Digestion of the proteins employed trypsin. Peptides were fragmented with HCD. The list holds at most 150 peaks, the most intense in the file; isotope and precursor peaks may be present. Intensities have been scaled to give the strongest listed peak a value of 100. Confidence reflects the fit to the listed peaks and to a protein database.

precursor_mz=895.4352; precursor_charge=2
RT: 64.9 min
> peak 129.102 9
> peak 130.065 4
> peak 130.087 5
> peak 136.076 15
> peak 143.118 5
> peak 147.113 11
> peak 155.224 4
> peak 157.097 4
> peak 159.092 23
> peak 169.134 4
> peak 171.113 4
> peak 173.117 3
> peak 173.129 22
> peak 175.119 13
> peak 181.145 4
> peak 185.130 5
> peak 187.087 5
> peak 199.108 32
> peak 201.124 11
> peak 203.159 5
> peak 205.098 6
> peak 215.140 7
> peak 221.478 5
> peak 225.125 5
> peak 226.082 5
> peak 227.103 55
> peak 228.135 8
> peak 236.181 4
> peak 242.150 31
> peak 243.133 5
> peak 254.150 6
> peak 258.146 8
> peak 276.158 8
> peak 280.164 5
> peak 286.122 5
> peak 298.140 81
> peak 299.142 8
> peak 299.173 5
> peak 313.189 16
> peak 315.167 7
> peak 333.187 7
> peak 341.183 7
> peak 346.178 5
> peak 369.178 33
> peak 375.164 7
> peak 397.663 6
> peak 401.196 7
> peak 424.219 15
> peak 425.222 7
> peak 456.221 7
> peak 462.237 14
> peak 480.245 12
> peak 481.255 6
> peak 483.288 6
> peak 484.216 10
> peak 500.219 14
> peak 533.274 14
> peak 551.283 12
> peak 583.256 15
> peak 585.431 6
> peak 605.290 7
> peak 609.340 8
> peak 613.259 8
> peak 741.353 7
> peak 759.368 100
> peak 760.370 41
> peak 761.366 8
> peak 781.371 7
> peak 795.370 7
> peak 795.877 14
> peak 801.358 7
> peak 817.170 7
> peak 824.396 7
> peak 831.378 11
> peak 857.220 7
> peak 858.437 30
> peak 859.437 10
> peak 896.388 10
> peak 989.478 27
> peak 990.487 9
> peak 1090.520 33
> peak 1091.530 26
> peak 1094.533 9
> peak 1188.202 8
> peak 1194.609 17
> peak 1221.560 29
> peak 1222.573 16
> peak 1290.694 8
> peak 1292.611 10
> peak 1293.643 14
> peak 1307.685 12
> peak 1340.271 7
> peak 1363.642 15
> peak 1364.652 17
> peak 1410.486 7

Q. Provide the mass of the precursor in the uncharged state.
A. The expression (m/z − 1.00728) × 2 evaluates to 1788.856 Da.

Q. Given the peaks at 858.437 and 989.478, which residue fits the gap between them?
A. Observed difference: 131.041. Matching residue: methionine (M). Residue mass: 131.040.

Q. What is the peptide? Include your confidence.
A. SLPEAAMTMVPEAWEK
Probability: 99%

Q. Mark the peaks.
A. y1 = 147.113, y2 = 276.158, y3 = 462.237, y4 = 533.274, y6 = 759.368, y7 = 858.437, y8 = 989.478, y9 = 1090.520, y10 = 1221.560, y11 = 1292.611, y12 = 1363.642, y14++ = 795.370, b2 = 201.124, y1-H2O = 129.102, y1-NH3 = 130.087, y2-H2O = 258.146, y6-H2O = 741.353, b3-H2O = 280.164, b5-H2O = 480.245, b6-H2O = 551.283, a2 = 173.129, PEA internal = 298.140, PEAA internal = 369.178, PEAAM internal = 500.219, PEAWE internal = 613.259, W immonium = 159.092, PEA internal iso1 = 299.142, y6 iso1 = 760.370, y7 iso1 = 859.437, y8 iso1 = 990.487, y9 iso1 = 1091.530, y10 iso1 = 1222.573, y12 iso1 = 1364.652

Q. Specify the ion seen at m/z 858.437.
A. At m/z 858.437: y7, corresponding to the last 7 residues (VPEAWEK), charge 1+.